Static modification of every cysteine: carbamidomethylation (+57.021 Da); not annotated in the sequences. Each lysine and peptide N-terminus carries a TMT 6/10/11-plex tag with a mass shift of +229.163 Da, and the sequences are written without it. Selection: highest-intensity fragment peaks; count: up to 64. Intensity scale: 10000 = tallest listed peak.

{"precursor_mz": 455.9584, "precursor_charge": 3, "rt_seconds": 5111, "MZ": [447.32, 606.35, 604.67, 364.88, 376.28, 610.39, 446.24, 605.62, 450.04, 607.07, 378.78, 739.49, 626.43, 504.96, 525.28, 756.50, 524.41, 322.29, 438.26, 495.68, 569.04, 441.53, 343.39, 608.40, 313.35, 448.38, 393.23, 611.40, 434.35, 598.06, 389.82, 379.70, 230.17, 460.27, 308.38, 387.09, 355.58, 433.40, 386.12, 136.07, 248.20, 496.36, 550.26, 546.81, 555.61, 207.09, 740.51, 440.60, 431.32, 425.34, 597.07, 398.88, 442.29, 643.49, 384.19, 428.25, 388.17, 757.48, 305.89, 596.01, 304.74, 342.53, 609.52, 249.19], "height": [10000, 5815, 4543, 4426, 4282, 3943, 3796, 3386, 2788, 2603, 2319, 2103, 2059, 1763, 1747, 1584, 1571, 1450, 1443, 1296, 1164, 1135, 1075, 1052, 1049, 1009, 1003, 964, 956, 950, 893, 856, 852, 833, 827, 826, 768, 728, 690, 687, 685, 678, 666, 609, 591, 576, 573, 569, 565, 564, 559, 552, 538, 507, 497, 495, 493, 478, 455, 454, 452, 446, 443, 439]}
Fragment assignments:
m/z 136.07: Imm-Y
m/z 313.35: b4-H2O 2+
m/z 322.29: b4 2+
m/z 376.28: y1
m/z 378.78: b5 2+
m/z 425.34: b2-H2O
m/z 447.32: y2
m/z 448.38: y2 13C
m/z 450.04: precursor-H2O 3+
m/z 460.27: b6 2+
m/z 495.68: b7 2+
m/z 610.39: y3
m/z 611.40: y3 13C
m/z 643.49: b4
m/z 756.50: b5
m/z 757.48: b5 13C
Peptide: RGLSLYAK
Assignment confidence: probable, 95%
PTMs: only the fixed ones; Formula: C57[13C]8H110N14[15N]2O15; Calculated monoisotopic mass: 1364.8546 Da; Error: -0.9 ppm; Explained intensity: 36%; Protein's organism: Mus musculus; Observed mass: 1364.853 Da; Order taken from the database: R1-S4

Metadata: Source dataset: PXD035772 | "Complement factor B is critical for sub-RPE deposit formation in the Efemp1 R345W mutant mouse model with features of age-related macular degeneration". Organism of origin: Mus musculus. The study tests whether alternative complement pathway factor B (Cfb) is needed for sub-RPE deposit formation in Efemp1 R345W knock-in mice, a model with features of age-related macular degeneration. Eye proteomes from aged mice of different genotypes were compared by TMT11 multiplexed quantitative proteomics. All runs are fractions of one pooled labelled sample. Protein digestion was performed with trypsin. The fragmentation method was CID, and the measurements were made on Orbitrap Fusion Lumos. Fragment tolerance: 0.5 m/z.